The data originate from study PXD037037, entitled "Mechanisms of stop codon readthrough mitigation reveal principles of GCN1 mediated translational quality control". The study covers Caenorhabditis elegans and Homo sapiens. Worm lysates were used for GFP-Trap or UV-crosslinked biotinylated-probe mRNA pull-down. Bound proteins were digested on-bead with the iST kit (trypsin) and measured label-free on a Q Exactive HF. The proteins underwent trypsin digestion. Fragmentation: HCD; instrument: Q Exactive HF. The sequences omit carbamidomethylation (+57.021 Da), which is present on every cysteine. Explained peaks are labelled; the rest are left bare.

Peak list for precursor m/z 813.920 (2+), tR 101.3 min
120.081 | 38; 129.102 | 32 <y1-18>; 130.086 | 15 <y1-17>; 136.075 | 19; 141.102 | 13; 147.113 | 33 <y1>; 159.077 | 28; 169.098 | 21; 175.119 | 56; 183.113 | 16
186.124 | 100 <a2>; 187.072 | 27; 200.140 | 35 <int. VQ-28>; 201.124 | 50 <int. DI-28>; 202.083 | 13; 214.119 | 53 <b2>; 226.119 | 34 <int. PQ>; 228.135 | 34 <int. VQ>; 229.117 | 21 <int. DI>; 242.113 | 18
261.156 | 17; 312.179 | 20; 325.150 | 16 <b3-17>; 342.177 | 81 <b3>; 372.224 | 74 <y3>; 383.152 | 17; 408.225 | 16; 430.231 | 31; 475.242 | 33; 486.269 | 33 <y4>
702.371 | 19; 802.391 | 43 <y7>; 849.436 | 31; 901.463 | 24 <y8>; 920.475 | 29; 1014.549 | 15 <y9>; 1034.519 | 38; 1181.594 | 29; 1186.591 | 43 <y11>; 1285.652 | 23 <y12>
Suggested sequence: NVQVGDIVGCVNPQK (firm, 99%)
Mods: only the fixed ones; Theoretical neutral mass: 1625.8195 Da; Intensity explained: 59%; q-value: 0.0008; Protein match: Peptidase S26 domain-containing protein (immp-1, Q9XVD2); Location: 63-77; Taxon: Caenorhabditis elegans; Measured neutral mass: 1625.825 Da